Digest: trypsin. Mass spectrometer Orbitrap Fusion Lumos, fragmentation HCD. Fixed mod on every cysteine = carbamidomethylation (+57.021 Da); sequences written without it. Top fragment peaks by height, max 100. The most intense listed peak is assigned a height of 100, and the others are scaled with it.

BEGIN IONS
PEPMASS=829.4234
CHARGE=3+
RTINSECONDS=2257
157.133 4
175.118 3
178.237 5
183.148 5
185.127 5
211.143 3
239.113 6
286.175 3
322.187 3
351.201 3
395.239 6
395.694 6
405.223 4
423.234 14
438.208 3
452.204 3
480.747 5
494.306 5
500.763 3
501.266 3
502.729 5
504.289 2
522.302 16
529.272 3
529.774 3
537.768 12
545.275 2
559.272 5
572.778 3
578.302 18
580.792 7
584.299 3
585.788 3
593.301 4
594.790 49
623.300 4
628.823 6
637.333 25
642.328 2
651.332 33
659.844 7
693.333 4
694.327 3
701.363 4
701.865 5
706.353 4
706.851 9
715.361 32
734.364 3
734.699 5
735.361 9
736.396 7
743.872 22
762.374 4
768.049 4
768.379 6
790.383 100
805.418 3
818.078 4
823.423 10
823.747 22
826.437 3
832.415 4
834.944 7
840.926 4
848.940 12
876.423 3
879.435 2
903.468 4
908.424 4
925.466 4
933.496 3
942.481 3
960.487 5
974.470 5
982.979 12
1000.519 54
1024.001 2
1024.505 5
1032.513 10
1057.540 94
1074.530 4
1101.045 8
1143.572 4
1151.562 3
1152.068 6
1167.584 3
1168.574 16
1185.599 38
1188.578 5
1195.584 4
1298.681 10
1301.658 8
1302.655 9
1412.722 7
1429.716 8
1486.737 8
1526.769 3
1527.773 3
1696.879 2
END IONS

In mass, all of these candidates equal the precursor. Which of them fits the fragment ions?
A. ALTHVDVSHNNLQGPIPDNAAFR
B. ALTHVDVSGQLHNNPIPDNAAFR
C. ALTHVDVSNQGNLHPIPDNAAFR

A, i.e. ALTHVDVSHNNLQGPIPDNAAFR.

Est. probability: 99%
Annotated peaks: y7 = 790.383, y10 = 1057.540, y9 = 1000.519, b11++ = 594.790, y11 = 1185.599, b12++ = 651.332, b13++ = 715.361, b6 = 637.333, b14++ = 743.872, parent-NH3+++ = 823.747, y5 = 578.302, b5 = 522.302, y11-NH3 = 1168.574, b4 = 423.234, b16++ = 848.940, b10++ = 537.768, y18++ = 982.979, y12 = 1298.681, y19++ = 1032.513, b8 = 823.423, b12 iso1 = 1302.655, b13-NH3++ = 706.851, b14-NH3++ = 735.361, b12 = 1301.658, b13 = 1429.716, b14 = 1486.737, y20++ = 1101.045, b7 = 736.396, y13 = 1412.722, y7++ = 395.694, y21++ iso1 = 1152.068, int. TH = 239.113, y21+++ iso1 = 768.379, a4 = 395.239, b9++ = 480.747, int. PI-CO = 183.148, b2 = 185.127, a5 = 494.306, y20+++ iso1 = 734.699, b11 = 1188.578, b9 = 960.487, y19-NH3++ iso1 = 1024.505, y18-NH3++ = 974.470, b4-H2O = 405.223, a2 = 157.133, y17++ = 925.466, y8 = 903.468, y11++ = 593.301, y6 = 693.333, y21+++ = 768.049, b13-H2O++ = 706.353, b10 = 1074.530, y15++ = 832.415, y11-H2O = 1167.584, int. PI = 211.143, y20+++ = 734.364, y21++ = 1151.562, y14 iso1 = 1527.773, y10++ iso1 = 529.774, y11-H2O++ = 584.299, b3 = 286.175, y9++ iso1 = 501.266, y10++ = 529.272, y2 = 322.187, b11-H2O++ = 585.788, y9++ = 500.763, y14 = 1526.769, b8-H2O = 805.418, int. VSHN = 438.208, y1 = 175.118, b9-H2O = 942.481, b12-H2O++ = 642.328, y19-NH3++ = 1024.001, b16 = 1696.879, b5-H2O = 504.289